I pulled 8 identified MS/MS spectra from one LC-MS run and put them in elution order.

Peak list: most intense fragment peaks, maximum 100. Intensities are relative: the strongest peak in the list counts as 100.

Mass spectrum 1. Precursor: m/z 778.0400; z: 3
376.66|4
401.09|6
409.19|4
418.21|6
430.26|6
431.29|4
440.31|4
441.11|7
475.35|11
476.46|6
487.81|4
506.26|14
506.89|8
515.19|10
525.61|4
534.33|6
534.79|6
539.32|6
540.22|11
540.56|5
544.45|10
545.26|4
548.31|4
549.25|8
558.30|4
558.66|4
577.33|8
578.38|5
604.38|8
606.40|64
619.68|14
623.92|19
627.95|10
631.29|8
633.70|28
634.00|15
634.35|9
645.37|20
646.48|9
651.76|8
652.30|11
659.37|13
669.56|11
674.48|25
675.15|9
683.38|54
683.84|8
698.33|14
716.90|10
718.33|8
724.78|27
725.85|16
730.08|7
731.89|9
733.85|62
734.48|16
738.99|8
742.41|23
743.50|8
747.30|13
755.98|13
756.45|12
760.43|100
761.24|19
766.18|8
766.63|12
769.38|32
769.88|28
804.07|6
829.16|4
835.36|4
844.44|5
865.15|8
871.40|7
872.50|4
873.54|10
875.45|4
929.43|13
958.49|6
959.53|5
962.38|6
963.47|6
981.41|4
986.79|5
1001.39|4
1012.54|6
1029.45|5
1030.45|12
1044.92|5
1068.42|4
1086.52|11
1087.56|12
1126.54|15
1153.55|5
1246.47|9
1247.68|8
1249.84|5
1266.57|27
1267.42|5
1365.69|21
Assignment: [TMTpro]-ATPAPESAGPADSAEAEGGDAR isolated at M+1
Match confidence: 90%
Next best: n/a
Peak annotations: 418.21 is y4; 475.35 is y5; 604.38 is y6; 675.15 is y7; 875.45 is y9; 962.38 is y10; 539.32 is y11^2+; 651.76 is y14^2+; 645.37 is b4; 742.41 is b5; 871.40 is b6; 958.49 is b7; 1029.45 is b8; 1086.52 is b9; 627.95 is b11^2+; 929.43 is b17^2+; 646.48 is b4 isotope; 743.50 is b5 isotope; 872.50 is b6 isotope; 959.53 is b7 isotope

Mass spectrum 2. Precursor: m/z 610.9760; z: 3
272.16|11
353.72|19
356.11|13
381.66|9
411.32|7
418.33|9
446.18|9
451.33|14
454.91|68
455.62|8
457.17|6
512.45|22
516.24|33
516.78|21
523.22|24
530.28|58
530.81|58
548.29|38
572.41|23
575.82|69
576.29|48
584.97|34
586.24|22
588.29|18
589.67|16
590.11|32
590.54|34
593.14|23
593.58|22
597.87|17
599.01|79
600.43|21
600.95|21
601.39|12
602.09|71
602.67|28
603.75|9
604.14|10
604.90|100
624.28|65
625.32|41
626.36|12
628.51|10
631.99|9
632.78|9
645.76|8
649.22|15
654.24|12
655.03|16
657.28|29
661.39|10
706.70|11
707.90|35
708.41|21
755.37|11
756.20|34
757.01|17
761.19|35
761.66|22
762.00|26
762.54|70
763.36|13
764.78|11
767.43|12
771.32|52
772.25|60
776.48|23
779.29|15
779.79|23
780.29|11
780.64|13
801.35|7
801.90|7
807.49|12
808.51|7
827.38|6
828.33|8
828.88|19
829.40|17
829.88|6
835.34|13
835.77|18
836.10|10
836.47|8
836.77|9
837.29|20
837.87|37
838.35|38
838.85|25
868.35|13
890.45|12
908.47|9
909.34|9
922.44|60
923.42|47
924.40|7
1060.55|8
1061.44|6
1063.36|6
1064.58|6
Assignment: [TMTpro]-LSSGSADHFTGYGAR isolated at M+1
Match confidence: 99%
Next best: n/a
Peak annotations: 523.22 is y5; 624.28 is y6; 771.32 is y7; 908.47 is y8; 454.91 is y8^2+; 512.45 is y9^2+; 706.70 is y14^2+; 418.33 is b1; 649.22 is b4; 807.49 is b6; 922.44 is b7; 530.28 is b8^2+; 828.33 is b14^2+; 654.24 is b10^2+ or y13-H2O^2+; 604.90 is precursor-H2O^3+; 808.51 is b6 isotope

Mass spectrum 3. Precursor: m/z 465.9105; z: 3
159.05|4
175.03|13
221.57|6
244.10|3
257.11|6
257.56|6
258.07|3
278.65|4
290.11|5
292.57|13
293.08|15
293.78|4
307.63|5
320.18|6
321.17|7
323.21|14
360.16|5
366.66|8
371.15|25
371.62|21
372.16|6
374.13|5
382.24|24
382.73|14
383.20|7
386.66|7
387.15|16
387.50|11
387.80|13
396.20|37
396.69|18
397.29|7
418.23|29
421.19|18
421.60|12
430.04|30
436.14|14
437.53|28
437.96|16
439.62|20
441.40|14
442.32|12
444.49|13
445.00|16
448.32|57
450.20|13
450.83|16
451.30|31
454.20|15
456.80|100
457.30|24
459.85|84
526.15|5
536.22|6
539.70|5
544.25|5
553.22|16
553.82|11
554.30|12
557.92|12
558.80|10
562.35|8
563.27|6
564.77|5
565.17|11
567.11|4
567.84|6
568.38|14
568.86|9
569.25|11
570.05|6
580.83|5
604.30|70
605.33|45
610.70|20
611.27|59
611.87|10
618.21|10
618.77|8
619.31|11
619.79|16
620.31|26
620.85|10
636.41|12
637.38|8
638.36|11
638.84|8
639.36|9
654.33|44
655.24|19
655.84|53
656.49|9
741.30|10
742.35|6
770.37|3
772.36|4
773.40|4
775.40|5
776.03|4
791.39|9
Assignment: [TMTpro]-TFTHWQDR isolated at M+1
Match confidence: 99%
Next best: n/a
Peak annotations: 175.03 is y1; 290.11 is y2; 418.23 is y3; 604.30 is y4; 741.30 is y5; 371.15 is y5^2+; 654.33 is b3; 791.39 is b4; 396.20 is b4^2+; 611.27 is b7^2+; 636.41 is b3-H2O; 553.22 is b2 or b6^2+; 459.85 is precursor-H2O^3+; 159.05 is imm(W); 655.24 is b3 isotope

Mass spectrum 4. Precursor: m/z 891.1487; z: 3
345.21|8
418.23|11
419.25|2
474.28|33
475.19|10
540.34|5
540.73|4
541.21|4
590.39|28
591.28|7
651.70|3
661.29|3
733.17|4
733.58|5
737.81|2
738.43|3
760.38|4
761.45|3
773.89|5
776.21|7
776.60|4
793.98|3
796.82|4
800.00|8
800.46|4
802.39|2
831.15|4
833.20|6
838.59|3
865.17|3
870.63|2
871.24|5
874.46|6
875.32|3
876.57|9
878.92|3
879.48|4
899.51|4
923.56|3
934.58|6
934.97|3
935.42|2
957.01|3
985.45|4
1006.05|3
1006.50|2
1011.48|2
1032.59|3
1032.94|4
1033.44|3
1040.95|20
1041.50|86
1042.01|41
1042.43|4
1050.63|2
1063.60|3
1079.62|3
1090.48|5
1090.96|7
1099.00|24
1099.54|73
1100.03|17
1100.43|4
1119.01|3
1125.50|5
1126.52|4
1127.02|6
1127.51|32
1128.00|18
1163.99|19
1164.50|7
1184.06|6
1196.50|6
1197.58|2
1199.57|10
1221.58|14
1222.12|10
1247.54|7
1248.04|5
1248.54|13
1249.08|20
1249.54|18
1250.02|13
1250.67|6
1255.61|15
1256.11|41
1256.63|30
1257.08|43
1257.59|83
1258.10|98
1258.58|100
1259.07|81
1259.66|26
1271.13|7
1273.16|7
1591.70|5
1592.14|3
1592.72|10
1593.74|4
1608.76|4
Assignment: [TMTpro]-LGDAVYRPGQ[Deamidated]LAGGHATLDEAVR
Match confidence: 90%
Next best: n/a
Peak annotations: 345.21 is y3; 474.28 is y4; 874.46 is y8; 1011.48 is y9; 1125.50 is y11; 1196.50 is y12; 1592.72 is y16; 1006.05 is y19^2+; 1041.50 is y20^2+; 1099.00 is y21^2+; 1127.51 is y22^2+; 418.23 is b1; 590.39 is b3; 661.29 is b4; 760.38 is b5; 923.56 is b6; 1079.62 is b7; 738.43 is b11^2+; 773.89 is b12^2+; 831.15 is b14^2+; 899.51 is b15^2+; 934.97 is b16^2+; 1163.99 is b20^2+; 1199.57 is b21^2+; 1249.08 is b22^2+; 1050.63 is y10-H2O; 419.25 is b1 isotope; 591.28 is b3 isotope; 875.32 is y8 isotope; 1126.52 is y11 isotope; 1197.58 is y12 isotope; 1593.74 is y16 isotope

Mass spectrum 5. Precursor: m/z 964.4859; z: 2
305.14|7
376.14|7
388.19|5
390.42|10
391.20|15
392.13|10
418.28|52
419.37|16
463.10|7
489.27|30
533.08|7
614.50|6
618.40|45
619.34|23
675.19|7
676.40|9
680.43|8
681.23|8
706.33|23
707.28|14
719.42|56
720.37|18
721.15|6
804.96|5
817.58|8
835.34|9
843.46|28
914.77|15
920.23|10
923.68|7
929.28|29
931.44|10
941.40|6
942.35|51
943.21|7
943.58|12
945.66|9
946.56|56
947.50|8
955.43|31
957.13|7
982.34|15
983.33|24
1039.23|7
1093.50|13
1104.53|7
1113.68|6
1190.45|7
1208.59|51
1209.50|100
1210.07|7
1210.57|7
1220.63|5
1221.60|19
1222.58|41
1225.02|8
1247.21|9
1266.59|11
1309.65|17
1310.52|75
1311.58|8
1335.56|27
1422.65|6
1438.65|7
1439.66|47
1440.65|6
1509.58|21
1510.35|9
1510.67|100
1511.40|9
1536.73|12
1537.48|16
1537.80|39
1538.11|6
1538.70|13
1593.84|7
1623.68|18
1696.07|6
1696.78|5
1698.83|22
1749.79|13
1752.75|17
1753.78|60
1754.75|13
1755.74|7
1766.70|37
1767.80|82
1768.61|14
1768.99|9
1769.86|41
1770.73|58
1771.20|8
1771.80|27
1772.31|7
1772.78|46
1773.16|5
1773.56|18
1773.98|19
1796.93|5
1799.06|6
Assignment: [TMTpro]-LAETPEFELSDTDR isolated at M+1
Match confidence: 99%
Next best: n/a
Peak annotations: 391.20 is y3; 706.33 is y6; 835.34 is y7; 982.34 is y8; 1208.59 is y10; 1309.65 is y11; 1438.65 is y12; 1509.58 is y13; 418.28 is b1; 489.27 is b2; 618.40 is b3; 719.42 is b4; 945.66 is b6; 1221.60 is b8; 1536.73 is b11; 1752.75 is b13; 1093.50 is y9-H2O; 1190.45 is y10-H2O; 390.42 is a1; 955.43 is precursor-H2O^2+; 419.37 is b1 isotope; 619.34 is b3 isotope; 720.37 is b4 isotope

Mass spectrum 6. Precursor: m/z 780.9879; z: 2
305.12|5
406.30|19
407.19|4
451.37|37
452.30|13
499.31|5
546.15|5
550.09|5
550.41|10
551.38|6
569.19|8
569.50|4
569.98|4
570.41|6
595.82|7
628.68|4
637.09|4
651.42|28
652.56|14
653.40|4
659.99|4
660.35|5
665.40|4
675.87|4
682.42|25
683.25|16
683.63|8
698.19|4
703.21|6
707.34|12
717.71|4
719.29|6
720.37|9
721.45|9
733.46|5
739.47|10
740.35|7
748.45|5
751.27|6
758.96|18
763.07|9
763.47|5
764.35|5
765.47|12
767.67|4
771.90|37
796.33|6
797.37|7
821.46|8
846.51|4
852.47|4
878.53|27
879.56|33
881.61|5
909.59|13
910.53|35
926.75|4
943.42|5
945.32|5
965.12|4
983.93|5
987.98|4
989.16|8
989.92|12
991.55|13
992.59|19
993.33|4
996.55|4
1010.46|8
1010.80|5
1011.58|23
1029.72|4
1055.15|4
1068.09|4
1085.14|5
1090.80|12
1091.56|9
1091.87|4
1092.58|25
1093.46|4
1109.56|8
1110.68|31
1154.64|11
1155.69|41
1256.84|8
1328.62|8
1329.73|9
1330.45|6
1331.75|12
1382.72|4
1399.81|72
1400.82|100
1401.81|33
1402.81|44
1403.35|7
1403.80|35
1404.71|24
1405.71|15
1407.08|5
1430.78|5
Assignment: [TMTpro]-TYLGGLTVK[TMTpro] isolated at M+1
Match confidence: 99%
Next best: n/a
Peak annotations: 451.37 is y1; 550.41 is y2; 651.42 is y3; 821.46 is y5; 878.53 is y6; 991.55 is y7; 1154.64 is y8; 406.30 is b1; 682.42 is b3; 739.47 is b4; 909.59 is b6; 1010.46 is b7; 992.59 is b7-H2O; 771.90 is precursor-H2O^2+; 407.19 is b1 isotope; 452.30 is y1 isotope; 652.56 is y3 isotope

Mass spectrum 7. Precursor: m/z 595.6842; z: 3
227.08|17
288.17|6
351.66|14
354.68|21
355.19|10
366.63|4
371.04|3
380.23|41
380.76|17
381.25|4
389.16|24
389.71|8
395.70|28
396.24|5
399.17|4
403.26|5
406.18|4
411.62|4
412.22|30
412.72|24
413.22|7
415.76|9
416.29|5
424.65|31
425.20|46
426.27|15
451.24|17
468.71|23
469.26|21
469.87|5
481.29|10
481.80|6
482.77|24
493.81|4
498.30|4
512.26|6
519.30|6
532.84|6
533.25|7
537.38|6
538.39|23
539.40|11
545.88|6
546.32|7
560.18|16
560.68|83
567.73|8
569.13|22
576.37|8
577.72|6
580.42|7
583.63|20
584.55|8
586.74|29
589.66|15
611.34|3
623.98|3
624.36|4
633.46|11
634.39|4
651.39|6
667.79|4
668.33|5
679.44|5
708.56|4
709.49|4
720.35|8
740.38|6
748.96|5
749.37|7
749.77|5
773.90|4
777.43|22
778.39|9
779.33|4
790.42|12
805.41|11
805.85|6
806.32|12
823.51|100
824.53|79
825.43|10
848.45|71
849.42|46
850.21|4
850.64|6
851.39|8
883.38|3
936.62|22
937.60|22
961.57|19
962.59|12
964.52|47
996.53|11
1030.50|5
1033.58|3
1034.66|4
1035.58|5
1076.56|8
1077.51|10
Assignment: [TMTpro]-TLGGSGAIN[Deamidated]GLIHLR isolated at M+1
Match confidence: 90%
Next best: n/a
Peak annotations: 288.17 is y2; 425.20 is y3; 538.39 is y4; 651.39 is y5; 708.56 is y6; 823.51 is y7; 412.22 is y7^2+; 936.62 is y8; 468.71 is y8^2+; 532.84 is y10^2+; 406.18 is b1; 519.30 is b2; 720.35 is b5; 777.43 is b6; 848.45 is b7; 424.65 is b7^2+; 961.57 is b8; 481.29 is b8^2+; 1076.56 is b9; 748.96 is b13^2+; 805.41 is b14^2+; 415.76 is b7-H2O^2+; 589.66 is precursor-H2O^3+; 426.27 is y3 isotope; 539.40 is y4 isotope; 778.39 is b6 isotope; 849.42 is b7 isotope; 962.59 is b8 isotope

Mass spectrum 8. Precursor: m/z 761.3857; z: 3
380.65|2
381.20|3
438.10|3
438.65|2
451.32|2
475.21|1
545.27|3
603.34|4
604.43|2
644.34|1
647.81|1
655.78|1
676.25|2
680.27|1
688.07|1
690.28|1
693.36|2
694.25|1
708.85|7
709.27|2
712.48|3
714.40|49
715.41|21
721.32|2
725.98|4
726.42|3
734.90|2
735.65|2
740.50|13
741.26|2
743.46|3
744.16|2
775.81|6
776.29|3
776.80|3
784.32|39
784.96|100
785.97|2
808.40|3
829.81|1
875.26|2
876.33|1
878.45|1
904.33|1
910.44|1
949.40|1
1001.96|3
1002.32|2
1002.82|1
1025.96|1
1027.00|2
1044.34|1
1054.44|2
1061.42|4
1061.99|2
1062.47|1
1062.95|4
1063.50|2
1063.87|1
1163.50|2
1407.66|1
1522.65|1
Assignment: [TMTpro]-FFDPPQLAADDRENWR isolated at M+1
Match confidence: 98%
Next best: n/a
Peak annotations: 1061.42 is y8; 784.32 is y13^2+; 714.40 is b3; 743.46 is y5-NH3; 715.41 is b3 isotope

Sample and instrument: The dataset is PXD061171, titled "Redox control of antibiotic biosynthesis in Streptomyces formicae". The sample derives from Streptomyces formicae. The sample: material: whole-cell biomass; medium: SFM agar; time: 5 days growth. Digestion was done with trypsin. Acquisition: CID on Orbitrap Eclipse. MS2 resolution: low (0.5 m/z tolerance).